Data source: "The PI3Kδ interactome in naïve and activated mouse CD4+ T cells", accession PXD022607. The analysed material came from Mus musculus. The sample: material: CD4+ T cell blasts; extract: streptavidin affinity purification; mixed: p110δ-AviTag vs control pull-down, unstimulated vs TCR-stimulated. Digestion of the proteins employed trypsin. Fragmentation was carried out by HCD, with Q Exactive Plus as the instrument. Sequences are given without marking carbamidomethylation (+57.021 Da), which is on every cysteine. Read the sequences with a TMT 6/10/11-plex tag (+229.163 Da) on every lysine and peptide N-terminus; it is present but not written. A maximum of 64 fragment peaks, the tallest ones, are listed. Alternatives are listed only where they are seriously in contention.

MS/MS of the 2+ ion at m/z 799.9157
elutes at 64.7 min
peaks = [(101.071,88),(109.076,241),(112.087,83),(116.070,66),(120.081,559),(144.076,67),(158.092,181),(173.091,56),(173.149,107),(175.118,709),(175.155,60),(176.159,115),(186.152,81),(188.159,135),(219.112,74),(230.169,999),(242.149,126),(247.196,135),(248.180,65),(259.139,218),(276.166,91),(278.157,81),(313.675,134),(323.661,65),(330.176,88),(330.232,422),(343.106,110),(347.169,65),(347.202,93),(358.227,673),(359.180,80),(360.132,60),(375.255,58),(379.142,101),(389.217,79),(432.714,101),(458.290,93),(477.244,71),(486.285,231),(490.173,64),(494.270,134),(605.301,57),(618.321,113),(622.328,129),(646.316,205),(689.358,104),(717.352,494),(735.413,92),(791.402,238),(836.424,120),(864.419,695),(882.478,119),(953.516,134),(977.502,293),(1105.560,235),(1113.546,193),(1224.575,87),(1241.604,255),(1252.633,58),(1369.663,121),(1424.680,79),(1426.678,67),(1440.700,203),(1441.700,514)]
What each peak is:
175.118,y1 +R
276.166,y2 +T
347.202,y3 +A
494.270,y4 +F
622.328,y5 +Q
735.413,y6 +I
882.478,y7 +F
953.516,y8 +A
1113.546,y9 +C
1241.604,y10 +Q
358.227,b1 +Q
486.285,b2 +Q
646.316,b3 +C
717.352,b4 +A
864.419,b5 +F
977.502,b6 +I
1105.560,b7 +Q
1252.633,b8 +F
158.092,y1-NH3
259.139,y2-NH3
330.176,y3-NH3
477.244,y4-NH3
605.301,y5-NH3
1224.575,y10-NH3
330.232,a1
458.290,a2
618.321,a3
689.358,a4
836.424,a5
791.402,p-NH3^2
173.091,AT internal
219.112,AF internal
242.149,IQ internal
347.169,QFA internal
360.132,QCA internal
379.142,CAF internal
389.217,FIQ internal
101.071,Imm-Q
112.087,Imm-R-NH3
120.081,Imm-F
230.169,intact tag
Suggested sequence: QQCAFIQFATR - 99%
Modifications: only the fixed ones | Molecular formula: C68[13C]4H112N19[15N]O19S | Calculated mass: 1597.8238 Da | Mass error: -4.3 ppm | Bond coverage: 10 of 10 | From protein: Pre-mRNA-splicing factor RBM22 (Rbm22, Q8BHS3) | Residues whose order the peaks leave open: none